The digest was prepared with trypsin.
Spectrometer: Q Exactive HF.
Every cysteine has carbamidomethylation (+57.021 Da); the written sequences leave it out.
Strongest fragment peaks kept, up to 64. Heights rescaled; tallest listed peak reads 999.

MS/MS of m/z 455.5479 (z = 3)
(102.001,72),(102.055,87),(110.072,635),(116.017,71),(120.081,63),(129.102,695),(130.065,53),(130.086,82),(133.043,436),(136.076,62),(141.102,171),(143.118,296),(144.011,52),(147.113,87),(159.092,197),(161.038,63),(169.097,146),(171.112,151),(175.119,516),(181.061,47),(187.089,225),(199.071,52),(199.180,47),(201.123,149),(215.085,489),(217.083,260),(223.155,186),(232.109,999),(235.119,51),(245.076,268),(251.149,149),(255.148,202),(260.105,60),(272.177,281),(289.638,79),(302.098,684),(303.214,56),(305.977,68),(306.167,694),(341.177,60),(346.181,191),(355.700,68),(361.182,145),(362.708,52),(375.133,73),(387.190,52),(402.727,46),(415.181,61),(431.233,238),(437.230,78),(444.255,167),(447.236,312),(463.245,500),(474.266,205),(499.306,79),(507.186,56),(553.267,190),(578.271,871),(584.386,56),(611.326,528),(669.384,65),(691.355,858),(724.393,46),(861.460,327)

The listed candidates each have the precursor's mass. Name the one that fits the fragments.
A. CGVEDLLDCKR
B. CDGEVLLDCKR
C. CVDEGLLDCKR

Option C.

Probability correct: 99%
Annotated peaks: a2 232.109, y4 578.271, y5 691.355, int. DEG 302.098, y1 175.119, y3 463.245, a1 133.043, y7 861.460, y7++ 431.233, y5++ 346.181, y9++ 553.267, E immonium 102.055, y4++ 289.638, b3 375.133, int. DEGL 415.181, b2 260.105, y2 303.214, y6++ 402.727
Another precursor seems to contribute: WIHIEGR [z=2] - y3 361.182, b3 437.230, y4 474.266, y5 611.326